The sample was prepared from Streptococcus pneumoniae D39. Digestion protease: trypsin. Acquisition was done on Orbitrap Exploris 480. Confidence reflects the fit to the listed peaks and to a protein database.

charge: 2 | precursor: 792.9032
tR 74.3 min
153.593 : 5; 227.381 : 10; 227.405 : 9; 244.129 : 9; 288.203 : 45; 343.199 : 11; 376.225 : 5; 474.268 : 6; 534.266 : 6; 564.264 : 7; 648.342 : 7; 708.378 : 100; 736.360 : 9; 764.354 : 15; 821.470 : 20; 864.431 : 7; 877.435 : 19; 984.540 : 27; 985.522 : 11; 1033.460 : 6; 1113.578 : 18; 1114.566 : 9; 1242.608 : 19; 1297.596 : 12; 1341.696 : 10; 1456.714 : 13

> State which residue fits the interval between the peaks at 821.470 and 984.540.
The match is tyrosine (Y): gap 163.070, residue mass 163.063.

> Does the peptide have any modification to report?
No, nothing to report.

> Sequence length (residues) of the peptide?
Peptide length = 13 residues.

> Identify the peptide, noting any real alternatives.
KDVEEYIPHADLR
Est. probability: 99%

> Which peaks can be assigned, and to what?
ion	m/z
y6+	708.38
y2+	288.20
y8+	984.54
y7+	821.47
b7+	877.44
y10+	1242.61
y9+	1113.58
b6+	764.35
y12+	1456.71
b11+	1297.60
b3+	343.20
y11+	1341.70
a6+	736.36
b2+	244.13
internal-PHADL	534.27
y4+	474.27

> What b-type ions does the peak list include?
b2, b3, b6, b7 and b11.

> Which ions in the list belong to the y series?
y2, y4, y6, y7, y8, y9, y10, y11 and y12.

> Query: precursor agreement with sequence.
The error is -1.6 ppm relative to the theoretical m/z of 792.9045.

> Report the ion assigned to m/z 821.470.
The ion at m/z 821.470 is y7+, corresponding to the last 7 residues (IPHADLR), charge 1+.